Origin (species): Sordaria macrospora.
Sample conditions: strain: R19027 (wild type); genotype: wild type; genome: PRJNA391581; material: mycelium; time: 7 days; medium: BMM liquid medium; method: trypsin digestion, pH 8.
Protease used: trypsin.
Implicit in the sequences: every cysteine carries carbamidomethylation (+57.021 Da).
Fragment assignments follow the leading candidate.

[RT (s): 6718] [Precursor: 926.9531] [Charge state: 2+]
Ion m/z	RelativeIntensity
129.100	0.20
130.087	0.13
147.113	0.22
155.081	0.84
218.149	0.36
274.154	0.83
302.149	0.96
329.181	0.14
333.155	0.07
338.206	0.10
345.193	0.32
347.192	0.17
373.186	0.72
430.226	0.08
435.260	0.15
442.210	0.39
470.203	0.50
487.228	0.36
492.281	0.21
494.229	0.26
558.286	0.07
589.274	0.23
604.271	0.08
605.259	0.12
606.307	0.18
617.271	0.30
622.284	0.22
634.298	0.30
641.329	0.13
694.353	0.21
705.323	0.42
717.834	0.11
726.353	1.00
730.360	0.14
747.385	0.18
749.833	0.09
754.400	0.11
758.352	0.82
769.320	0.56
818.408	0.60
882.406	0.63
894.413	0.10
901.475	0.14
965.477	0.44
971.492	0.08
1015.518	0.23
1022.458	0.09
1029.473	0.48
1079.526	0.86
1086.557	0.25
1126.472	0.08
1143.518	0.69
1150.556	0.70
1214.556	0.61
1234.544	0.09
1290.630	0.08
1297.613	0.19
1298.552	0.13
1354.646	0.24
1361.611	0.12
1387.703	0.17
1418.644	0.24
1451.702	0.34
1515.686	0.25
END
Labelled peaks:
y1	147.113
y2	218.149
y3	347.192
y4	494.229
y5	622.284
y6	769.320
y7	882.406
y8	1029.473
y9	1143.518
y10	1214.556
y11	1361.611
y12	1418.644
y13	1515.686
y13(2+)	758.352
b3	338.206
b4	435.260
b5	492.281
b9	971.492
y1-H2O	129.100
y1-NH3	130.087
y3-H2O	329.181
y4-CH4SO	430.226
y5-CH4SO	558.286
y5-H2O	604.271
y5-NH3	605.259
y6-CH4SO	705.323
y7-CH4SO	818.408
y8-CH4SO	965.477
y10-CH4SO	1150.556
y12-CH4SO	1354.646
y13-CH4SO	1451.702
y13-CH4SO(2+)	726.353
y13-NH3(2+)	749.833
internal PGF	302.149
internal FAN	333.155
internal PGFA	373.186
internal PGFAN	487.228
internal PGFANF	634.298
Candidates, best first:
1. (-17.03)-QIIPGFANFLM(+15.99)QM(+15.99)EAK [0.99]
Elemental formula: C84H129N19O24S2
Calculated monoisotopic mass: 1851.8899 Da
Precursor error: +0.9 ppm
Matched intensity: 66%
Bonds covered: 13 of 15
Species: Sordaria macrospora
Neutral mass: 1851.892 Da
Residues the ladder does not order: Q1-I3